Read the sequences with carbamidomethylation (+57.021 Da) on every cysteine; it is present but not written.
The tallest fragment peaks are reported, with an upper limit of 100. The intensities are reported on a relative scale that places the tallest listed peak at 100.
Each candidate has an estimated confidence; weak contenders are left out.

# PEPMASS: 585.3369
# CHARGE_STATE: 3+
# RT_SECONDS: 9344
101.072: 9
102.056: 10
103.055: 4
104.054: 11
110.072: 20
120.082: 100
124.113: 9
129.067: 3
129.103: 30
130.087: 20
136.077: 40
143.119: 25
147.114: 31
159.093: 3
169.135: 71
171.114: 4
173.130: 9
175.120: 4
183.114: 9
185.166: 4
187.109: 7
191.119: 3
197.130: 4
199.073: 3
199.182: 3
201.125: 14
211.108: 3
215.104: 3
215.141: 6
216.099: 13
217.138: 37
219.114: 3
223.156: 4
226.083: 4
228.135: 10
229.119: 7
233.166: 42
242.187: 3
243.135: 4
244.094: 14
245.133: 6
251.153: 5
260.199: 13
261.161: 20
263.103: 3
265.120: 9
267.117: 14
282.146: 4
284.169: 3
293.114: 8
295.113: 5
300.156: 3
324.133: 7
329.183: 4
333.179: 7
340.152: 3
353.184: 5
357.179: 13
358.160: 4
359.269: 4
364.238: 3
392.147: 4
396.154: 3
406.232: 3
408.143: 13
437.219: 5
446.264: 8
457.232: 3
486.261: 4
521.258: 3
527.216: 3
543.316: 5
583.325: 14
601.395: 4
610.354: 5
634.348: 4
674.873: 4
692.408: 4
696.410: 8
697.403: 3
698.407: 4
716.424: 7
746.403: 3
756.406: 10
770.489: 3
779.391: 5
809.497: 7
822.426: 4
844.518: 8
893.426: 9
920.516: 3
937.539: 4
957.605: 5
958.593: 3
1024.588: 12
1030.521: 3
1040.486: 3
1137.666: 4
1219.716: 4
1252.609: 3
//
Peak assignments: y1 147.114; y3 333.179; y4 446.264; y5 583.325; y6 696.410; y7 809.497; y9 1024.588; y10 1137.666; b2 261.161; y1-H2O 129.103; y1-NH3 130.087; y8-NH3 920.516; a2 233.166; int(LGE-H2O) 282.146; int(LGE) 300.156; int(LSQ) 329.183; int(INE) 357.179; int(LIH) 364.238; int(HLGE) 437.219; imm Q 101.072; imm E 102.056; imm H 110.072; imm F 120.082
Rank 1: LFINELSQLIHLGEK
ID confidence: 0.99
Chemical formula: C81H132N20O23
Calculated mass: 1752.9774 Da
Precursor error: +6.5 ppm
Bond coverage: 9 of 14
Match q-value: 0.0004
From protein: Vacuolar sorting protein Vps3844 C-terminal domain-containing protein (CAALFM_C701710WA, A0A1D8PQW4)
Location: 196-210

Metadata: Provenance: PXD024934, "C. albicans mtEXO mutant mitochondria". Organism of origin: Candida albicans. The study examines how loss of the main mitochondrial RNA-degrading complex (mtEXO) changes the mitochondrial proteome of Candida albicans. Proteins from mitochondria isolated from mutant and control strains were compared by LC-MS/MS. The sample: material: isolated mitochondria; extract: FASP trypsin digest. Protein digestion was performed with trypsin. The instrument was LTQ Orbitrap Elite, and the fragmentation method was HCD.